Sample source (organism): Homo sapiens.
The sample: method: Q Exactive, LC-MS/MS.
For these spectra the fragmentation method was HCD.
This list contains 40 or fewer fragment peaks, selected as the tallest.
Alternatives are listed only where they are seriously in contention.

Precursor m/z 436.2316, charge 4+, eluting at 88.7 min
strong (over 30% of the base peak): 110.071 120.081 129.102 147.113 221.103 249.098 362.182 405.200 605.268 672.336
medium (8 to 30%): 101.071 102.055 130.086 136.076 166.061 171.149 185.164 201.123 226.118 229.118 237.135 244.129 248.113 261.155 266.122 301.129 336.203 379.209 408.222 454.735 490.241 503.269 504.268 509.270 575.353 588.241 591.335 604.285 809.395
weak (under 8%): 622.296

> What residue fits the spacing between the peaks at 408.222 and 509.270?
A gap of 101.048 fits threonine (T), residue mass 101.048.

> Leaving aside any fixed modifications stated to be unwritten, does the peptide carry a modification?
No, nothing to report.

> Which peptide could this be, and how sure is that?
QHIQDIVVHYTFNK 99%

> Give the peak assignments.
mz,ion
101.07,a1
110.07,imm(H)
120.08,imm(F)
129.10,y1-H2O
130.09,y1-NH3
136.08,imm(Y)
147.11,y1
201.12,internal-DI-CO
229.12,internal-DI
237.14,internal-VH
244.13,y2-NH3
248.11,b2-H2O
249.10,b2-NH3
261.16,y2
266.12,b2
301.13,internal-HY
336.20,internal-VVH
362.18,b3-NH3
379.21,b3
405.20,y6^2
408.22,y3
454.74,y7^2
490.24,b4-NH3
504.27,y8^2
509.27,y4
604.29,b5-H2O
605.27,b5-NH3
622.30,b5
672.34,y5
809.40,y6

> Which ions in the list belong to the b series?
b2, b3 and b5.

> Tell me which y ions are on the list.
y1, y2, y3, y4, y5, y6, y7 and y8.